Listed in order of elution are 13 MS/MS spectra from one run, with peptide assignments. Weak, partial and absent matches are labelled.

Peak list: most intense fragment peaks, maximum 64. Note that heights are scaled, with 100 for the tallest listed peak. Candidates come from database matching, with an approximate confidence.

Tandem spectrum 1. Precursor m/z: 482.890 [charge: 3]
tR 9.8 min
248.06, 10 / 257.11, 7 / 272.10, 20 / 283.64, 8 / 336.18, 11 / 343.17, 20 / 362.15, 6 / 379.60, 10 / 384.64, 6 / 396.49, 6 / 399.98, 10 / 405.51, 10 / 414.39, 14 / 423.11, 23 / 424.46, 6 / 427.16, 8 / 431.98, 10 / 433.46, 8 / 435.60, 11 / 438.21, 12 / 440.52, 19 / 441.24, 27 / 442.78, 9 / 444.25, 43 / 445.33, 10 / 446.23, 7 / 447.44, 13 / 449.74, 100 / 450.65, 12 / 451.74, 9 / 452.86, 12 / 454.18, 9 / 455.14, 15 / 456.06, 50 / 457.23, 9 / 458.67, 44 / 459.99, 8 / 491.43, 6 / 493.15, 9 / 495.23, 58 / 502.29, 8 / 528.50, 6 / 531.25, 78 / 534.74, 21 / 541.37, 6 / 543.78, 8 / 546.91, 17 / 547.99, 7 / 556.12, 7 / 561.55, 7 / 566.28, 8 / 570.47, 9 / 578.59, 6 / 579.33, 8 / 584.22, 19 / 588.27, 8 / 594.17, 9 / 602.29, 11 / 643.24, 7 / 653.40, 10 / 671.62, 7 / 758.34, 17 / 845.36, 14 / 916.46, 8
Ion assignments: 272.10 -> y2 +PR, 444.25 -> y4 +TA, 531.25 -> y5 +S, 602.29 -> y6 +A, 643.24 -> b6, 758.34 -> b7 +D, 379.60 -> b7(2+), 845.36 -> b8 +S, 423.11 -> b8(2+), 916.46 -> b9 +A, 458.67 -> b9(2+), 502.29 -> b10(2+) +S, 588.27 -> b12(2+) +TA, 427.16 -> y4-NH3, 454.18 -> b4-NH3, 449.74 -> b9-H2O(2+), 493.15 -> b10-H2O(2+), 579.33 -> b12-H2O(2+), 343.17 -> y3 or b3, 445.33 -> y4 13C
Rank 1: ARDQGN(deam)DSASTAPR
Posterior probability: 80%
Also possible: ARDQ(deam)GNDSASTAPR 15%
Positional isomers that this scan does not fully resolve.

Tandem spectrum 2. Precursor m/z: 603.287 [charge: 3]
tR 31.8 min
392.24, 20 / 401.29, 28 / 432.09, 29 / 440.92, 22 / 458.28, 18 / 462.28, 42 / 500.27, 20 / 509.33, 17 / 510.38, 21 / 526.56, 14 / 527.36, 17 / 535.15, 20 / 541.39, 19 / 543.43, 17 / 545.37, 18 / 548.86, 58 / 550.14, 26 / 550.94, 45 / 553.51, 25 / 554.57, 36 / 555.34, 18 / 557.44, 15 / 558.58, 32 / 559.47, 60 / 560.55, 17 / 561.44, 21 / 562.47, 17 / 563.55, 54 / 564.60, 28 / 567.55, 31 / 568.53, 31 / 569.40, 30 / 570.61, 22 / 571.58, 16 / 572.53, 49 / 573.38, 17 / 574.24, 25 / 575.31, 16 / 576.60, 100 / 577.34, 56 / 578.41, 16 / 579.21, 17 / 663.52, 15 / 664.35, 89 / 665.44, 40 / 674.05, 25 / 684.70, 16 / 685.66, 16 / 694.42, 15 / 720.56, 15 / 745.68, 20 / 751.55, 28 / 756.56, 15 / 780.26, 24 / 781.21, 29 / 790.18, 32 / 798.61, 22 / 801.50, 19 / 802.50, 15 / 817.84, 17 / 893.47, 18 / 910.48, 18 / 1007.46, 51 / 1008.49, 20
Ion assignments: 462.28 -> y4, 577.34 -> y5 +D, 664.35 -> y6 +S, 801.50 -> y7 +H, 458.28 -> y8(2+) +N, 543.43 -> y10(2+) +GL, 798.61 -> y14(2+), 893.47 -> b8, 1007.46 -> b9 +N, 674.05 -> b12(2+) +HSD, 578.41 -> y5 13C, 665.44 -> y6 13C, 1008.49 -> b9 13C
Rank 1: (fo)-SPPRPC(cam)GLNHSDSLSR
Posterior probability: 45%
Also possible: S(fo)PPRPC(cam)GLNHSDSLSR 35%
Positional isomers that this scan does not fully resolve.

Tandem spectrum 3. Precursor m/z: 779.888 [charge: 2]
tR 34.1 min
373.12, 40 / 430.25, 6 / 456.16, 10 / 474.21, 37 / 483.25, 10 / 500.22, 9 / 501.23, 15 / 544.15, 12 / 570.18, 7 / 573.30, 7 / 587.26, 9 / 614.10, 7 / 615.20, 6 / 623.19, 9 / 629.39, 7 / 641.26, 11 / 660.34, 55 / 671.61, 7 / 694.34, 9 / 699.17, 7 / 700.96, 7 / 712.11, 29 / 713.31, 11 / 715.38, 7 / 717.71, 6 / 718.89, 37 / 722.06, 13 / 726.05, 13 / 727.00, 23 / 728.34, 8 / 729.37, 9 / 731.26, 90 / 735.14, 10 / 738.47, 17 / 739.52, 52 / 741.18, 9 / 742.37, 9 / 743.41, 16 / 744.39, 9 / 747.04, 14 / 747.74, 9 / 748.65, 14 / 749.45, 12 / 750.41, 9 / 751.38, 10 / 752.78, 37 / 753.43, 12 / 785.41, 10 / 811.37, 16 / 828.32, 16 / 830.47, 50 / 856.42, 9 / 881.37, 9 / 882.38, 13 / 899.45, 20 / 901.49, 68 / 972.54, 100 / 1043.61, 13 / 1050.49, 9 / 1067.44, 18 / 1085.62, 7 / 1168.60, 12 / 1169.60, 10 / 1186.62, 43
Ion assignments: 474.21 -> y4, 573.30 -> y5 +V, 660.34 -> y6 +S, 731.26 -> y7 +A, 830.47 -> y8 +V, 901.49 -> y9 +A, 972.54 -> y10 +A, 1186.62 -> y12 +GR(cit), 629.39 -> y13(2+) +A, 430.25 -> b5, 587.26 -> b6 +R(cit), 729.37 -> b8 +AA, 828.32 -> b9 +V, 899.45 -> b10 +A, 1085.62 -> b12 +SV, 570.18 -> b6-NH3, 641.26 -> b7-NH3, 811.37 -> b9-NH3, 881.37 -> b10-H2O, 882.38 -> b10-NH3, 1067.44 -> b12-H2O, 373.12 -> b4 or y3, 1168.60 -> b13-H2O or y12-H2O
Rank 1: DGEAGR(cit)AAVASVTPEK
Posterior probability: 90%

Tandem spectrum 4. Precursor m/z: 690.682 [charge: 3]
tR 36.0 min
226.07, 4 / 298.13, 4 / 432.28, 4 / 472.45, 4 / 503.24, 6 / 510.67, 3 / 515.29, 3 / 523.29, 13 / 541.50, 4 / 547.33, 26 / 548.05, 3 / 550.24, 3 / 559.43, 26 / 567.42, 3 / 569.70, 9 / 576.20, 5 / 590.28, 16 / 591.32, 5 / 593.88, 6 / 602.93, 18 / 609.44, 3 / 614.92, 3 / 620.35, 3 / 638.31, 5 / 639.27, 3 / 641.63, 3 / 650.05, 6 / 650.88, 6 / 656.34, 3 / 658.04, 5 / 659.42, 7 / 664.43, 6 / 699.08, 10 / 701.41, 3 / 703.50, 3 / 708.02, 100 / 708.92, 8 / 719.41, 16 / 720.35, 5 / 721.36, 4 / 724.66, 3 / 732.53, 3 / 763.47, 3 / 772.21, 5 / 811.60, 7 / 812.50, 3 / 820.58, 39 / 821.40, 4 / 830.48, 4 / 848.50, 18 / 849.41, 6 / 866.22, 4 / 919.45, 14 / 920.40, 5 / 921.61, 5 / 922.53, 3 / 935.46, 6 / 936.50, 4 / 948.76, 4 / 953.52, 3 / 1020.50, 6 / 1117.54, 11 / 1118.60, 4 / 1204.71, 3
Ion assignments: 432.28 -> y3 +KER, 503.24 -> y4 +A, 590.28 -> y5 +S, 719.41 -> y6 +E, 919.45 -> y8 +AE, 1020.50 -> y9 +T, 510.67 -> y9(2+), 1117.54 -> y10 +P, 559.43 -> y10(2+), 659.42 -> y12(2+) +LS, 708.02 -> y13(2+) +P, 820.58 -> y15(2+) +PK, 547.33 -> y15(3+), 656.34 -> b6, 953.52 -> b9 +PLS, 701.41 -> y6-H2O, 830.48 -> y7-H2O, 699.08 -> y13-H2O(2+), 298.13 -> b3-H2O, 638.31 -> b6-H2O, 935.46 -> b9-H2O, 602.93 -> y11(2+) or b12-H2O(2+), 848.50 -> y7 or b8-H2O, 591.32 -> y5 13C, 720.35 -> y6 13C, 920.40 -> y8 13C, 1118.60 -> y10 13C
Rank 1: (fo)-SLSDPKPLSPTAEESAKER
Posterior probability: 75%
Also possible: S(fo)LSDPKPLSPTAEESAKER 10%
Positional isomers that this scan does not fully resolve.

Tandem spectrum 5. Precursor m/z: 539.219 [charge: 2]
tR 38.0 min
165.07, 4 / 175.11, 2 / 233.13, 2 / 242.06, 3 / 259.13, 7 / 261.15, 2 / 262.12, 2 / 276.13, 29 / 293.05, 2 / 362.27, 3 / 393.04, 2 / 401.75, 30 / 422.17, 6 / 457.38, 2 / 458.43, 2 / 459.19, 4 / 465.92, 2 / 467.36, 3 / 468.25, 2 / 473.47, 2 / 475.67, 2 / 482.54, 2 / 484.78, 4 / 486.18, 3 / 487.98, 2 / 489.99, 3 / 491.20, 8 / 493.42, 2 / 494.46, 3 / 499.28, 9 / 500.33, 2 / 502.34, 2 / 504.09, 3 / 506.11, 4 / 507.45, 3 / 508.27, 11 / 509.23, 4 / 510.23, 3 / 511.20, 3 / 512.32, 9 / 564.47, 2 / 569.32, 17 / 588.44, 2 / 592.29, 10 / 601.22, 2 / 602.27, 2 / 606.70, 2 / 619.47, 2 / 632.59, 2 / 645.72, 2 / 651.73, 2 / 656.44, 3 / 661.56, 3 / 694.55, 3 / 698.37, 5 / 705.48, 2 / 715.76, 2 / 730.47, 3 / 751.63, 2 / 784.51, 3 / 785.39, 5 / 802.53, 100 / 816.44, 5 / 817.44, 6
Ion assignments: 422.17 -> y3 +C(cam)SR, 569.32 -> y4 +F, 698.37 -> y5 +E, 785.39 -> y6 +S, 656.44 -> b5, 816.44 -> b6 +C(cam), 362.27 -> b3-H2O, 491.20 -> b4-H2O, 276.13 -> b2-NH3 or y4-H2O(2+)
Rank 1: (fo)-TYSEFC(cam)SR
Posterior probability: 80%
Also possible: T(fo)YSEFC(cam)SR 10%
Positional isomers that this scan does not fully resolve.

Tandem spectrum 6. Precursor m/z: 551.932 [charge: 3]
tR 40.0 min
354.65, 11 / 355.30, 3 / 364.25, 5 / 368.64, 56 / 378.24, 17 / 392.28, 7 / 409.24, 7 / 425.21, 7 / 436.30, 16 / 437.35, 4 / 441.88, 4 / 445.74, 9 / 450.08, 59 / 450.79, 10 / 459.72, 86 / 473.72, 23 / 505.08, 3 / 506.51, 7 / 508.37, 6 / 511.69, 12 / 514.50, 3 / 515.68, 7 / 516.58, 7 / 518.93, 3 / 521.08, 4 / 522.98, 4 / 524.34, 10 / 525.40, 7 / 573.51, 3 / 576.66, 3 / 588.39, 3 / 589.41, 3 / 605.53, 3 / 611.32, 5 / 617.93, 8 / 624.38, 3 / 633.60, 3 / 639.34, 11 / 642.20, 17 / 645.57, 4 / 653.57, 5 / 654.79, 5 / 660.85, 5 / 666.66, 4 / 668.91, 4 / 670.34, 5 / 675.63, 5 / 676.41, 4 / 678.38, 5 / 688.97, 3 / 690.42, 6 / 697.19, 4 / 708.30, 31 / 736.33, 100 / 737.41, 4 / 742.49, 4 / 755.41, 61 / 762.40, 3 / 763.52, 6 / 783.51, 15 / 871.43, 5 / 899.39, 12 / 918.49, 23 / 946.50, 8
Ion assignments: 409.24 -> y3 +SFR, 524.34 -> y4 +D, 639.34 -> y5 +S(fo), 736.33 -> y6 +P, 368.64 -> y6(2+), 899.39 -> y7 +Y, 450.08 -> y7(2+), 642.20 -> b6, 755.41 -> b7 +I, 378.24 -> b7(2+), 918.49 -> b8 +Y, 459.72 -> b8(2+)
Rank 1: ERPTSAIYPS(fo)DSFR
Posterior probability: 85%

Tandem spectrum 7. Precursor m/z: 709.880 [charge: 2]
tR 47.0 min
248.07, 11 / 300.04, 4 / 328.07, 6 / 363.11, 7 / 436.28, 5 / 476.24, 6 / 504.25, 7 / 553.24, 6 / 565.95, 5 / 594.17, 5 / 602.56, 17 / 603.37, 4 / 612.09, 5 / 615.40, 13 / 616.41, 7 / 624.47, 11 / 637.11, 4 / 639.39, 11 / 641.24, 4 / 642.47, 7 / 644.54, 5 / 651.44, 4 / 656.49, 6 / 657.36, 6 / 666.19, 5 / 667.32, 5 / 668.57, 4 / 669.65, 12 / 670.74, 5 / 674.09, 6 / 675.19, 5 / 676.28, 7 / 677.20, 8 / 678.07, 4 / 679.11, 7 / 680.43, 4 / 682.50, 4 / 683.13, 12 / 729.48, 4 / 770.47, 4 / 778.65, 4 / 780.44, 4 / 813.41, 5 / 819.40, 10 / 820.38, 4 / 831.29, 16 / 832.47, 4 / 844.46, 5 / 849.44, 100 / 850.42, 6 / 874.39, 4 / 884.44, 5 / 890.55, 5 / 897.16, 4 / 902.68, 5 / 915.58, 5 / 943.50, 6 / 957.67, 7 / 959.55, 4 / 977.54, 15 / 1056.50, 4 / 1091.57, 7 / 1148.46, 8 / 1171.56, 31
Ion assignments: 248.07 -> y2 +TK, 363.11 -> y3 +D, 476.24 -> y4 +I, 639.39 -> y5 +Y, 849.44 -> y7 +PL, 977.54 -> y8 +K, 1091.57 -> y9 +N, 328.07 -> b3 +(fo)-ADL, 667.32 -> b6 +NKP, 780.44 -> b7 +L, 943.50 -> b8 +Y, 1056.50 -> b9 +I, 1171.56 -> b10 +D, 959.55 -> y8-H2O, 553.24 -> b5-NH3, 300.04 -> a3, 850.42 -> y7 13C
Rank 1: (fo)-ADLNKPLYIDTK
Posterior probability: 75%

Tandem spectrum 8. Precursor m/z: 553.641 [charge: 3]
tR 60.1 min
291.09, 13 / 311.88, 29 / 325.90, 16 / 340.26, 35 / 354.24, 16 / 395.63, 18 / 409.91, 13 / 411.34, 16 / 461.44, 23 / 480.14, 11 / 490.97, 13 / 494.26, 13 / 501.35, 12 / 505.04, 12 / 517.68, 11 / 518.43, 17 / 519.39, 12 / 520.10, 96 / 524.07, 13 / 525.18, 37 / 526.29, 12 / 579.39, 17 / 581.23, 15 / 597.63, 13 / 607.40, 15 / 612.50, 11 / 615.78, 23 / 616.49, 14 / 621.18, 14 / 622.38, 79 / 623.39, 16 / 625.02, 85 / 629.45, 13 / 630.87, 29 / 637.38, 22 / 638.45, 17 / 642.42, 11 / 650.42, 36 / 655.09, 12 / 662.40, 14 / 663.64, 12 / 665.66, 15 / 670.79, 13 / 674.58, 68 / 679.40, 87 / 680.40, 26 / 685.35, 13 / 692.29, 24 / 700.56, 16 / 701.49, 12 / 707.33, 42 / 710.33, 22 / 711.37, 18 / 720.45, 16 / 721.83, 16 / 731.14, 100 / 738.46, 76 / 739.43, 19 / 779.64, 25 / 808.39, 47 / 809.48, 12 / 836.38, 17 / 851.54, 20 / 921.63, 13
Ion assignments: 291.09 -> y3 +SGK, 525.18 -> y5 +PH, 622.38 -> y6 +P, 311.88 -> y6(2+), 679.40 -> y7 +G, 340.26 -> y7(2+), 808.39 -> y8 +E, 461.44 -> y9(2+) +L, 625.02 -> y12(2+) +S(fo)VL, 674.58 -> y13(2+) +V, 731.14 -> y14(2+) +L, 779.64 -> y15(2+) +P, 520.10 -> y15(3+), 411.34 -> b4, 738.46 -> b7 +S(fo)VL, 851.54 -> b8 +L, 490.97 -> b9(2+) +E, 720.45 -> b7-H2O, 607.40 -> b6-H2O or b12-H2O(2+), 623.39 -> y6 13C, 680.40 -> y7 13C, 739.43 -> b7 13C, 809.48 -> y8 13C
Rank 1: TPLVS(fo)VLLEGPPHSGK
Posterior probability: 65%

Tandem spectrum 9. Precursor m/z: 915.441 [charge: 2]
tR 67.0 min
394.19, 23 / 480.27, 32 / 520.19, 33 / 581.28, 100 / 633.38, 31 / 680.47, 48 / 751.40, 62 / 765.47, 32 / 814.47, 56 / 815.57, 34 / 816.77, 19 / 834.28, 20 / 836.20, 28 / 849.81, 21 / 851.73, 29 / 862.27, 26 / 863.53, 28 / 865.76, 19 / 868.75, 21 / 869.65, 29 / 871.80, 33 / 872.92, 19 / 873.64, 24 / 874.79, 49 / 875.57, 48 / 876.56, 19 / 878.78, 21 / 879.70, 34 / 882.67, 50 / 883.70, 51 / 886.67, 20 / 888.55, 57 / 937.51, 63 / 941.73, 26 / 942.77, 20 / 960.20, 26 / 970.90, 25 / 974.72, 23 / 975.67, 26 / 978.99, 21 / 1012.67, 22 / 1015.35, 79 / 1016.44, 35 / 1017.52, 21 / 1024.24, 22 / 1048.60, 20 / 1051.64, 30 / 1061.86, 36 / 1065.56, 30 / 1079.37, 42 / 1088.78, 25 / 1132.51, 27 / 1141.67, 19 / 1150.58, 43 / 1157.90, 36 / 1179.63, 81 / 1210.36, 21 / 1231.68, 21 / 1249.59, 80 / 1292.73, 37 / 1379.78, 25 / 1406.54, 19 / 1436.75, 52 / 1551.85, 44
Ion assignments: 480.27 -> y4, 581.28 -> y5 +T, 680.47 -> y6 +V, 751.40 -> y7 +A, 937.51 -> y8 +W, 1065.56 -> y9 +Q, 1179.63 -> y10 +N, 1292.73 -> y11 +L, 1379.78 -> y12 +S, 1436.75 -> y13 +G, 1551.85 -> y14 +D, 394.19 -> b3 +(fo)-HID, 765.47 -> b7, 1079.37 -> b9 +QW, 1150.58 -> b10 +A, 1249.59 -> b11 +V, 1048.60 -> y9-NH3, 520.19 -> b5-H2O, 633.38 -> b6-H2O, 1132.51 -> b10-H2O, 1231.68 -> b11-H2O
Rank 1: (fo)-HIDGSLNQWAVTFADK
Posterior probability: 85%

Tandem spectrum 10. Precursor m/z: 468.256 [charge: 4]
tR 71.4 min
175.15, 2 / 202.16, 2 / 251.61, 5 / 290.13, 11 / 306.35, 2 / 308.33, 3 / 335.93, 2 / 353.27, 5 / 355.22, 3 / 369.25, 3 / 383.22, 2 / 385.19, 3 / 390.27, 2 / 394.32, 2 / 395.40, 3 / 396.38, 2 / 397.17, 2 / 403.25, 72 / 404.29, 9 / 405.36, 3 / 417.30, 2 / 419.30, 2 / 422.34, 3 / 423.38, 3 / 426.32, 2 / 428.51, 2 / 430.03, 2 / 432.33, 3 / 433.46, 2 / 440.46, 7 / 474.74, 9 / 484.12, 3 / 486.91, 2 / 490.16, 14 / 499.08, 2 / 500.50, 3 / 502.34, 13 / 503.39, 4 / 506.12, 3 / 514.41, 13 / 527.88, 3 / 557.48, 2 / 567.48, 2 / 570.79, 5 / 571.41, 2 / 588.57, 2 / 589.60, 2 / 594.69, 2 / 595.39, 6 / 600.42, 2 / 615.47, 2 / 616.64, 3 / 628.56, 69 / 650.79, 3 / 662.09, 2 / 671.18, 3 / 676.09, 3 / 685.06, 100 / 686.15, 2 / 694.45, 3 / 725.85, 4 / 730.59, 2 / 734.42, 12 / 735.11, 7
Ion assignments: -
Rank 1: not identified

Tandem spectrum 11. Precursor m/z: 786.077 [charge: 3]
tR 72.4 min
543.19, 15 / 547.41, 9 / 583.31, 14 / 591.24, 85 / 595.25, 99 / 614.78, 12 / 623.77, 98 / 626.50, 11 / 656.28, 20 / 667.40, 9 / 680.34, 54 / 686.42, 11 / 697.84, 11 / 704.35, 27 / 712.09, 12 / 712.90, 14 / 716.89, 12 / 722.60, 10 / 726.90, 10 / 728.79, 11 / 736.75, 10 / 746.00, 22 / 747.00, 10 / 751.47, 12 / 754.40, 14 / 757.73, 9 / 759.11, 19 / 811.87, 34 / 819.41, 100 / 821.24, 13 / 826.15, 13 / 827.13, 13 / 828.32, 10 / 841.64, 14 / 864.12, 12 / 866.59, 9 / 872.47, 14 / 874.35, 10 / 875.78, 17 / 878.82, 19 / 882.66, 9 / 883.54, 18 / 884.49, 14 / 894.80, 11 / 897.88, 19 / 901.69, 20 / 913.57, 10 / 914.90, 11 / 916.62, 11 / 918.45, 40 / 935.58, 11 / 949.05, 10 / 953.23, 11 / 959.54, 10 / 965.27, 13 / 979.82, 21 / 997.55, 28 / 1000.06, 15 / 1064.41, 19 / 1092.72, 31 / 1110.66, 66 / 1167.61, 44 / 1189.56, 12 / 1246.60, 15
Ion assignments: 591.24 -> y5, 704.35 -> y6 +L, 819.41 -> y7 +D, 918.45 -> y8 +V, 1189.56 -> y10 +PC(pam), 595.25 -> y10(2+), 1246.60 -> y11 +G, 623.77 -> y11(2+), 680.34 -> y12(2+) +L, 914.90 -> y16(2+), 1000.06 -> y18(2+) +GL, 656.28 -> b6, 1110.66 -> b10, 1167.61 -> b11 +G, 827.13 -> b15(2+), 883.54 -> b16(2+) +L, 997.55 -> b9 or b18(2+)
Rank 1: EVEGLKDLLLGPC(pam)VDLPMTSR
Posterior probability: 75%

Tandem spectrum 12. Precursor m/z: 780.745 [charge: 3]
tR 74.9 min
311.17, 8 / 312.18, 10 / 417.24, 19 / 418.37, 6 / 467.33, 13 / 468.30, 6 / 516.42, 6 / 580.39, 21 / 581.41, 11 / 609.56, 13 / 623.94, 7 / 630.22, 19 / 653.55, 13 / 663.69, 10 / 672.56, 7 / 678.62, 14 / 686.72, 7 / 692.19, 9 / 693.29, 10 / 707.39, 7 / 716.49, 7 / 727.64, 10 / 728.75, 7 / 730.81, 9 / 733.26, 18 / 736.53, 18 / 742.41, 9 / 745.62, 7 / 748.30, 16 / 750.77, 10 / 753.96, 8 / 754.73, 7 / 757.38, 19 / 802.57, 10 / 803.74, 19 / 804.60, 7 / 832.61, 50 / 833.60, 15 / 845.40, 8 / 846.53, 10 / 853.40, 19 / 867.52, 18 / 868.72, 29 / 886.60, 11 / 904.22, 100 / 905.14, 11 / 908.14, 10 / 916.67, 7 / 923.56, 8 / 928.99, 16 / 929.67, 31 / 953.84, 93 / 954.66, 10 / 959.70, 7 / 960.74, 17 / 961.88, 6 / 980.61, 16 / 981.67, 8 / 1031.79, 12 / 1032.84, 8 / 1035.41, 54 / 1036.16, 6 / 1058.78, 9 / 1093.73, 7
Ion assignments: 832.61 -> y7, 960.74 -> y8 +K, 1031.79 -> y9 +A, 609.56 -> y10(2+) +W, 730.81 -> y12(2+) +LE, 904.22 -> y15(2+) +AEF, 953.84 -> y16(2+) +V, 1035.41 -> y17(2+) +Y, 803.74 -> b13(2+), 716.49 -> b6-H2O, 417.24 -> b3-H2O or y7(2+), 833.60 -> y7 13C, 961.88 -> y8 13C, 1032.84 -> y9 13C
Rank 1: (fo)-DKYVAEFLEWAKPFTQLVK
Posterior probability: 65%
Also possible: DK(fo)YVAEFLEWAKPFTQLVK 25%
Positional isomers that this scan does not fully resolve.

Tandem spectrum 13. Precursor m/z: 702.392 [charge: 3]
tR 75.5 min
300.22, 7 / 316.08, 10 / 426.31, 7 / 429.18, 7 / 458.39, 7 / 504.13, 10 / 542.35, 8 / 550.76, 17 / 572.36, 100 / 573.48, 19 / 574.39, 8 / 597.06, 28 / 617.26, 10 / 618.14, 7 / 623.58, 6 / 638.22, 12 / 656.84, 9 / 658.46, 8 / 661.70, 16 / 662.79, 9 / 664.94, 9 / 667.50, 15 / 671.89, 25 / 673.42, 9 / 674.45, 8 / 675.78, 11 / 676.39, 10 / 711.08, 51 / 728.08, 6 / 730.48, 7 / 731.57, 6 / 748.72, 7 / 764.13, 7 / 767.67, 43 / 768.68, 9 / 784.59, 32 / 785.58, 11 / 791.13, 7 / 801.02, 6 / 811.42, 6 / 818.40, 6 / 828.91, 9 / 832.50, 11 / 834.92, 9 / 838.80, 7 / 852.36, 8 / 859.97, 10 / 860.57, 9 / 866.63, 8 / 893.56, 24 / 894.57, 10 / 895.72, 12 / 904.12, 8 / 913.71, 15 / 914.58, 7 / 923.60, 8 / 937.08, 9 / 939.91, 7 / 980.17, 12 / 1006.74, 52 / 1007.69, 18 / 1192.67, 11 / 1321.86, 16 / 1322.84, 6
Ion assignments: 784.59 -> y7, 913.71 -> y8 +E, 550.76 -> y9(2+) +W, 893.56 -> b8, 1006.74 -> b9 +L, 504.13 -> b9(2+), 1192.67 -> b10 +W, 597.06 -> b10(2+), 1321.86 -> b11 +E, 661.70 -> b11(2+), 711.08 -> b12(2+) +V, 980.17 -> b17(2+), 458.39 -> y4-NH3, 667.50 -> y6-H2O, 572.36 -> y5 or b5, 767.67 -> y13(2+) or b13(2+), 785.58 -> y7 13C, 894.57 -> b8 13C, 914.58 -> y8 13C, 1007.69 -> b9 13C, 1322.84 -> b11 13C
Rank 1: (fo)-ELSTLHALLWEVLPQLSK
Posterior probability: 30%

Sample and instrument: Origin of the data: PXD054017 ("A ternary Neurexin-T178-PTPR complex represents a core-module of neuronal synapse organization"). The study covers Mus musculus and Rattus norvegicus. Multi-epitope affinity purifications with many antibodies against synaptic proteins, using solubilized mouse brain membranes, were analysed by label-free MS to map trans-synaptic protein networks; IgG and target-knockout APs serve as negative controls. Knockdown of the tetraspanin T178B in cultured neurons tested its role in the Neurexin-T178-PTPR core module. Brain or neuron membrane fractions solubilized in CL-91, affinity-purified, run briefly on SDS-PAGE, lanes cut in two sections, in-gel trypsin digest; nanoLC C18, acetic acid/acetonitrile gradient, Orbitrap Elite (CID top10) or Q Exactive HF-X (HCD top25), positive mode. Recorded for this sample: material: brain membrane fraction; genotype: NRX3 knockout; treatment: affinity purification with anti-NRX3; method: Orbitrap Elite, CID top10. Digestion protease: trypsin. MS2 fragmentation method: CID. MS2 resolution: low (0.5 m/z tolerance).